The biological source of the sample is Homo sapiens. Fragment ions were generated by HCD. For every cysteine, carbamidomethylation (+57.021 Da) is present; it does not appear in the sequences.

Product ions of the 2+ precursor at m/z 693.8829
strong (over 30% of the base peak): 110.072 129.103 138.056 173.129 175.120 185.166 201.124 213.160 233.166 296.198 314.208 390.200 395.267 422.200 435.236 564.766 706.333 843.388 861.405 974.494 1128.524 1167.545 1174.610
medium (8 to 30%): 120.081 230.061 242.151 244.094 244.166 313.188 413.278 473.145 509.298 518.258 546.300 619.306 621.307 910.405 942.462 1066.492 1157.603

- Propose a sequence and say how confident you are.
  VLTVINQTQKEN (near certain)

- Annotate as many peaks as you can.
  185.166 (a2), 213.160 (b2), 296.198 (b3-H2O), 314.208 (b3), 861.405 (y7), 974.494 (y8), 390.200 (y3), 395.267 (b4-H2O), 422.200 (y7-H2O++), 1174.610 (y10), 173.129 (internal-TV-CO), 201.124 (internal-TV), 619.306 (y5), 413.278 (b4), 518.258 (y4), 244.094 (y2-H2O)
Likely also present: FLGEVHCGTNVR, charge 2, m/z 694.84; its peaks: 175.120 (y1), 546.300 (y5), 706.333 (y6), 843.388 (b7), 942.462 (y8), 1128.524 (y10)